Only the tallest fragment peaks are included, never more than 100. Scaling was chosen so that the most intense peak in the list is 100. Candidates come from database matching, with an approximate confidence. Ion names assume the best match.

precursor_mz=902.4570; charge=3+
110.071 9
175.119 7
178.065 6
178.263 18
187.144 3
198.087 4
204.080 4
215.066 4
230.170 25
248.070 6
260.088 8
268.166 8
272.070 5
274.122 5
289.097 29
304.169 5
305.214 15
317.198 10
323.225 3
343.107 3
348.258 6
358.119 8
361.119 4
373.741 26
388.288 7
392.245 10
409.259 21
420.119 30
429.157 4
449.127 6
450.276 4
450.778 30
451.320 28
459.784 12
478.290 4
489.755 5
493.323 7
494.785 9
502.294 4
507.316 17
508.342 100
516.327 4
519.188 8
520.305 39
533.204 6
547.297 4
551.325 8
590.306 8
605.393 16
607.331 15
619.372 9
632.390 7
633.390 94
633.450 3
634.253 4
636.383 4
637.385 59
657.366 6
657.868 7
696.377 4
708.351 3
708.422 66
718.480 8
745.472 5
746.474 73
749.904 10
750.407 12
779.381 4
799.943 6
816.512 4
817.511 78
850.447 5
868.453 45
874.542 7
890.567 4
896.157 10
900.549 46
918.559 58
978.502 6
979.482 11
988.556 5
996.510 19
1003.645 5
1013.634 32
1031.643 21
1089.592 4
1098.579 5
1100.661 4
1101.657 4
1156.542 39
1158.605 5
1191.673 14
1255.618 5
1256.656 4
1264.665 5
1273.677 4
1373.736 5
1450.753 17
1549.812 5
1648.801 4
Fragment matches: y1 +K[+304.2071] 451.320; y2 +G 508.342; y3 +E 637.385; y4 +A 708.422; y5 +C[+57.0215] 868.453; y6 +Q 996.510; y7 +C[+57.0215] 1156.542; y8 +V 1255.618; b1 +[+304.2071]-S 392.245; b2 +Q 520.305; b3 +L 633.390; b4 +L 746.474; b5 +A 817.511; b6 +T 918.559; b7 +L 1031.643; b8 +C[+57.0215] 1191.673; b11 +SGD 1450.753; b12 +V 1549.812; y3-H2O 619.372; y5-H2O 850.447; y6-H2O 978.502; y6-NH3 979.482; y6-H2O++ 489.755; b2-H2O 502.294; b6-H2O 900.549; b7-H2O 1013.634; a3 605.393; a4 718.480; a6 890.567; a7 1003.645; internal C[+57.0215]S 248.070; internal SGD 260.088; internal LC[+57.0215] 274.122; internal C[+57.0215]Q 289.097; internal C[+57.0215]AE-H2O 343.107; internal C[+57.0215]AE 361.119; internal C[+57.0215]SGD 420.119; internal C[+57.0215]QC[+57.0215] 449.127; cleaved tag 305.214
Likeliest peptide: [+304.2071]-SQLLATLC[+57.0215]SGDVC[+57.0215]QC[+57.0215]AEGK[+304.2071]
Estimated confidence: high, 99%
Modified residues: a TMTpro tag on the N-terminus, carbamidomethylation on C8, carbamidomethylation on C13, carbamidomethylation on C15 and a TMTpro tag on K19
Calculated monoisotopic mass: 2704.3480 Da
Error: +0.4 ppm
Neutral mass: 2704.349 Da
Residues whose order the peaks leave open: S9-D11

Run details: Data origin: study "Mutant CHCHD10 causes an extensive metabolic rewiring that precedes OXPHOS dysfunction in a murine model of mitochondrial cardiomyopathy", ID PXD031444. Material from Mus musculus was analysed. Proteins were subjected to digestion with trypsin. How were the spectra acquired? On Orbitrap Fusion Lumos, using HCD.